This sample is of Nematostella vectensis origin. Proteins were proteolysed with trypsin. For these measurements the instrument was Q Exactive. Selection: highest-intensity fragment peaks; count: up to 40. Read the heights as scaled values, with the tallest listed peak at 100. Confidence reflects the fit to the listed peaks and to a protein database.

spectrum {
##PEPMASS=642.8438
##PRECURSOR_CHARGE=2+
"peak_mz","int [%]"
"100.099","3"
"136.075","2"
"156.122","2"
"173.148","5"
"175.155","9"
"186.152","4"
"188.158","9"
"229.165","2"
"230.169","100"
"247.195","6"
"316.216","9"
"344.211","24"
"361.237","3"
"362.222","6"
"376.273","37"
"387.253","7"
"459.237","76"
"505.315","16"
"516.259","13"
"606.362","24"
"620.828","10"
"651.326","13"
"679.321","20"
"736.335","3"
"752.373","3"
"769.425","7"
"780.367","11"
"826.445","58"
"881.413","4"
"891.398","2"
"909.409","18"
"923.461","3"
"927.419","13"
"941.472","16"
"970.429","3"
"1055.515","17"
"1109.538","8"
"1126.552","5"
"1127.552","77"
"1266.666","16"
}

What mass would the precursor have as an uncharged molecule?
1283.673 Da, from (m/z − 1.00728) × 2.

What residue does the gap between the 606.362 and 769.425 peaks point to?
A difference of 163.063 is observed; it matches tyrosine (Y), residue mass 163.063.

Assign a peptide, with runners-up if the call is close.
#1 [+229.1629]-NDGYTEK[+229.1629] | high

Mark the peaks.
[(376.273, "y1"), (505.315, "y2"), (606.362, "y3"), (769.425, "y4"), (826.445, "y5"), (941.472, "y6"), (344.211, "b1"), (459.237, "b2"), (516.259, "b3"), (679.321, "b4"), (780.367, "b5"), (909.409, "b6"), (923.461, "y6-H2O"), (891.398, "b6-H2O"), (316.216, "a1"), (651.326, "a4"), (752.373, "a5"), (881.413, "a6"), (136.075, "immonium Y"), (230.169, "intact tag")]

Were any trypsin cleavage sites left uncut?
No missed sites.

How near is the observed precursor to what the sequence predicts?
The theoretical value, m/z 642.8454, yields a relative error of -2.6 ppm.

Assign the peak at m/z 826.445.
The peak at m/z 826.445 comes from y5, that is, the last 5 residues (GYTEK), charge 1+.